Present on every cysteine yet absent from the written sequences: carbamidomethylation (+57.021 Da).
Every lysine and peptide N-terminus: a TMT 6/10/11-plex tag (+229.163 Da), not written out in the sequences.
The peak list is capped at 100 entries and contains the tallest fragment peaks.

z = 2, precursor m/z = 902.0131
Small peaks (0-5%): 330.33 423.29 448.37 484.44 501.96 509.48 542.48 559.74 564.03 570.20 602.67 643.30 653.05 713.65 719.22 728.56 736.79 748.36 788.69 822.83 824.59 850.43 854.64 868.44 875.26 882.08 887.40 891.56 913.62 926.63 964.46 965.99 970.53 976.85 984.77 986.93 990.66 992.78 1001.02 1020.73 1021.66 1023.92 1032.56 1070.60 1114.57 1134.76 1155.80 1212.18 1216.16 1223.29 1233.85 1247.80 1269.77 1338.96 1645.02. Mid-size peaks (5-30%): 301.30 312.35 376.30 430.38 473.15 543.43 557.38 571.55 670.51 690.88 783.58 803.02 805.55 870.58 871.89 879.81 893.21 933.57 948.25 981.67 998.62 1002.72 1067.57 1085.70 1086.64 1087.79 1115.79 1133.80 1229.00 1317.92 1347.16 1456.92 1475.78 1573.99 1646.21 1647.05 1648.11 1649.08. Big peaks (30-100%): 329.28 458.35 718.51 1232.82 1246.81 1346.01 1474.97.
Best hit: VEIFSQSLLVEPGR, probability 99%
Precursor mass error: -1.4 ppm
Bond coverage: 8 of 13
Species: Mus musculus
Peak assignments:
- 301.30: a1
- 312.35: y3-17
- 329.28: y3
- 430.38: a2
- 458.35: y4 or b2
- 557.38: y5
- 571.55: b3
- 670.51: y6
- 718.51: b4
- 783.58: y7
- 805.55: b5
- 870.58: y8
- 893.21: precursor-18^2
- 933.57: b6
- 981.67: y9-17
- 998.62: y9
- 1002.72: b7-18
- 1020.73: b7
- 1021.66: b7 M+1
- 1085.70: y10
- 1086.64: y10 M+1
- 1115.79: b8-18
- 1133.80: b8
- 1134.76: b8 M+1
- 1232.82: y11
- 1233.85: y11 M+1
- 1246.81: b9
- 1247.80: b9 M+1
- 1317.92: a10
- 1346.01: y12 or b10
- 1456.92: b11-18 or y13-18
- 1474.97: y13 or b11

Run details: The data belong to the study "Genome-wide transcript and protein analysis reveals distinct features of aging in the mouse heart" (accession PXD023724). The sample comes from Mus musculus. Recorded for this sample: strain: Diversity Outbred; material: heart; mixed in run: 10 mice of ages 6, 12 and 18 months, both sexes. The protein sample was treated with trypsin for digestion. Instrument used: Orbitrap Fusion. Fragmentation used: CID. Fragment tolerance: 0.5 m/z.